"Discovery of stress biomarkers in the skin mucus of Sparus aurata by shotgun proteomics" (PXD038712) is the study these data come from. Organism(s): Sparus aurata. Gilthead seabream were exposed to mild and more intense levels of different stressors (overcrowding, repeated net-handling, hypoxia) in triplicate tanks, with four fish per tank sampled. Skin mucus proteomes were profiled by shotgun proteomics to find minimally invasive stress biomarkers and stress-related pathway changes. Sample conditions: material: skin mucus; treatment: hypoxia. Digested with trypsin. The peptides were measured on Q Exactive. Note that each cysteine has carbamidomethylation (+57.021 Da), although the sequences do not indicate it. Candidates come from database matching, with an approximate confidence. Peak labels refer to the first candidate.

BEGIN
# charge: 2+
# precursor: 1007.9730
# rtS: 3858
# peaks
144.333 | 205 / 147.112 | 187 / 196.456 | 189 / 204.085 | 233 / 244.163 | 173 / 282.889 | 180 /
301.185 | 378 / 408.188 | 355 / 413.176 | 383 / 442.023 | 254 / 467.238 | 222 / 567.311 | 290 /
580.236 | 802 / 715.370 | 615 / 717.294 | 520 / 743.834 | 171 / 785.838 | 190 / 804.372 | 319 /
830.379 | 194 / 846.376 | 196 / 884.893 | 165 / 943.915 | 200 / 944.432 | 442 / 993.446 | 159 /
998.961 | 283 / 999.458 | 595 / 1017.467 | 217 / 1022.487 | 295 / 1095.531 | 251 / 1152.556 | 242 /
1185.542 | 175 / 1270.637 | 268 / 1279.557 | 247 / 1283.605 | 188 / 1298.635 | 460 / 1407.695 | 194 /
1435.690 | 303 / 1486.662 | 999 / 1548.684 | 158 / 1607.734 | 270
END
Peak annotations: 147.11 (y1+), 408.19 (y3+), 467.24 (b3+), 580.24 (y5+), 717.29 (y6+), 804.37 (b13++), 830.38 (y7+), 993.45 (y8+), 998.96 (precursor-H2O++), 999.46 (precursor-NH3++), 1022.49 (b8+), 1185.54 (b9+), 1270.64 (a10+), 1298.64 (b10+), 1407.70 (a11+), 1435.69 (b11+), 1548.68 (y13+), 1607.73 (b13+)
Proposed peptide: YFRPTEVEYLHGDCTK (90%)
Formula: C90H131N23O28S | Calculated monoisotopic mass: 2013.9255 Da | Error: +3.0 ppm | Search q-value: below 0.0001 | Protein: GDP-mannose 4,6 dehydratase (GMDS, A0A671VY07) | Organism: Sparus aurata | Observed mass: 2013.931 Da | Order not fixed by the main ion series: Y1-R3, P4-E8, G12-D13, C14-T15